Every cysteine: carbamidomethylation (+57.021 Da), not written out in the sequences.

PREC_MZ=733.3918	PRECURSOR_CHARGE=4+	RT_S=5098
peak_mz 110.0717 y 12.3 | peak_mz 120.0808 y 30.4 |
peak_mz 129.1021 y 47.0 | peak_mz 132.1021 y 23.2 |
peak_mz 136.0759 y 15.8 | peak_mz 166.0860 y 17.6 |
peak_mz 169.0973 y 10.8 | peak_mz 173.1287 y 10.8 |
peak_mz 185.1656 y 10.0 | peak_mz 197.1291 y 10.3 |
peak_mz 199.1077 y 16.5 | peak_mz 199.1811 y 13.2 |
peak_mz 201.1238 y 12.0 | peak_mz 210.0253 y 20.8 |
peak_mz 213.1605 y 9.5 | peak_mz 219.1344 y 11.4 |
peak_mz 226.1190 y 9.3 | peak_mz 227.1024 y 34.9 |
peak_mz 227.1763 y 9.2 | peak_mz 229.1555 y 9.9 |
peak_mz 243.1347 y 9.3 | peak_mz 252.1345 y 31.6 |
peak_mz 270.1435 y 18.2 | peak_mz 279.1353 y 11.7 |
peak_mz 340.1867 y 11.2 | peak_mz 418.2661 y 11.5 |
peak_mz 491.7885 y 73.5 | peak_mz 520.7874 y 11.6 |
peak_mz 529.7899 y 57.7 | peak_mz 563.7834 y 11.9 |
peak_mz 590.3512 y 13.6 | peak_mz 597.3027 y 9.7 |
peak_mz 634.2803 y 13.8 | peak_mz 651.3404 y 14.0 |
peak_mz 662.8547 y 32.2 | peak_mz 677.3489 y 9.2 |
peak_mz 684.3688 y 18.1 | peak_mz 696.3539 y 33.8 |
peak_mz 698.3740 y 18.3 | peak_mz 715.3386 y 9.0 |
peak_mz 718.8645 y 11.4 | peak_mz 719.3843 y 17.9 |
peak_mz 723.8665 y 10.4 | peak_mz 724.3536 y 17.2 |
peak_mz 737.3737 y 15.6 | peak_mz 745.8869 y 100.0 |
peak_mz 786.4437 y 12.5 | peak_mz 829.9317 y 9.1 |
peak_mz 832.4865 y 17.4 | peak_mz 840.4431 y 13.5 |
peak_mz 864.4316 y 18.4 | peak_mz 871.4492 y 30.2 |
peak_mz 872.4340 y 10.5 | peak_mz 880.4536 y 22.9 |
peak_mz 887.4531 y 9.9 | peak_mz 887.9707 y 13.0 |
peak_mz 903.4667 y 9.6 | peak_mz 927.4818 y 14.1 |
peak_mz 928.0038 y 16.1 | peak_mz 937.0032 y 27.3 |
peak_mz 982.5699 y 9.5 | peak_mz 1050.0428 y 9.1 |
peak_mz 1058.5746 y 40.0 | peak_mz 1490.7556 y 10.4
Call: RAHEEQLKEAQAVPATLPELEATKASL (confidence 90%)
Modified residues: none
Intensity explained: 54%
Cleavages seen: 12 of 26
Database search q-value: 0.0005
Neutral mass: 2929.538 Da
Residues the ladder does not order: R1-L7, K8-A12, P14-A15, P18-E19, A22-T23, K24-A25
Peak identities: 745.8869 [b(13)++], 529.7899 [y(10)++], 1058.5746 [y(10)+], 227.1024 [int PE], 696.3539 [b(12)++], 252.1345 [int PAT-H2O], 871.4492 [b(16)-H2O++], 937.0032 [b(17)++], 132.1021 [y(1)+], 880.4536 [b(16)++], 864.4316 [b(7)+], 270.1435 [int PAT], 719.3843 [y(7)+], 832.4865 [y(8)+], 199.1077 [int PE-CO], 928.0038 [b(17)-H2O++], 737.3737 [b(13)-NH3++], 590.3512 [y(6)+], 110.0717 [imm H], 201.1238 [y(2)-H2O+], 520.7874 [y(10)-H2O++], 418.2661 [y(4)+], 219.1344 [y(2)+], 340.1867 [int LPE], 169.0973 [int PA], 1490.7556 [b(13)+], 197.1291 [int VP], 243.1347 [int EL], 1050.0428 [b(19)++], 829.9317 [b(15)++]

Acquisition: The material is from Homo sapiens. Conditions of this sample: material: prefrontal cortex, sarkosyl-insoluble filament extract; clinical group: FTLD-TDP type C; extract: sarkosyl-insoluble, chymotrypsin digest; fraction: 4. Cleavage enzyme: chymotrypsin. Mass spectrometer: Q Exactive Plus. Fragmentation method: HCD.